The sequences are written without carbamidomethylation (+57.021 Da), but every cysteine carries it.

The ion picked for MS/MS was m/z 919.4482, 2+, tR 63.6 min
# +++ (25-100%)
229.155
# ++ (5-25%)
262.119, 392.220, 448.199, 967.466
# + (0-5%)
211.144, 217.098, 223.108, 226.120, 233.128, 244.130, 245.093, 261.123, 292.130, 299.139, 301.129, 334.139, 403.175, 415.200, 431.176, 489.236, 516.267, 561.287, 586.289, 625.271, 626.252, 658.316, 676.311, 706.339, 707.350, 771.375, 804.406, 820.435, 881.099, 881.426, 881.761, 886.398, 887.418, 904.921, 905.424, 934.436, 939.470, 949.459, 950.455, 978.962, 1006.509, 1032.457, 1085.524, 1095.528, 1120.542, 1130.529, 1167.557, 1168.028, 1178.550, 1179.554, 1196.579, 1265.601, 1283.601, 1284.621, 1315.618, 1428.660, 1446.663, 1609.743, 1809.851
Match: FNWLDKYQTSYYPL
Certainty: very high
Chemical formula: C90H120N18O24; Intensity explained: 72%; Bond coverage: 11 of 13; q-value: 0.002; Protein's organism: Galleria mellonella; Observed mass: 1836.882 Da; Order not shown by the fragments: F1-N2, P13-L14
Explained peaks: [(211.144, "y2-18"), (229.155, "y2"), (233.128, "YP-28 internal"), (244.130, "DK internal"), (245.093, "b2-17"), (261.123, "YP internal"), (262.119, "b2"), (292.130, "YQ internal"), (301.129, "NW internal"), (392.220, "y3"), (415.200, "WLD internal"), (431.176, "b3-17"), (448.199, "b3"), (561.287, "b4"), (676.311, "b5"), (804.406, "b6"), (939.470, "a7"), (949.459, "b7-18"), (950.455, "b7-17"), (967.466, "b7"), (1095.528, "b8"), (1179.554, "b9-17"), (1196.579, "b9"), (1265.601, "b10-18"), (1283.601, "b10"), (1428.660, "b11-18"), (1446.663, "b11"), (1609.743, "b12")]

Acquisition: organism=Galleria mellonella. Sample details: material: saliva; time: larva; medium: beeswax. Proteolytic enzyme: trypsin. Note that the instrument was Q Exactive HF.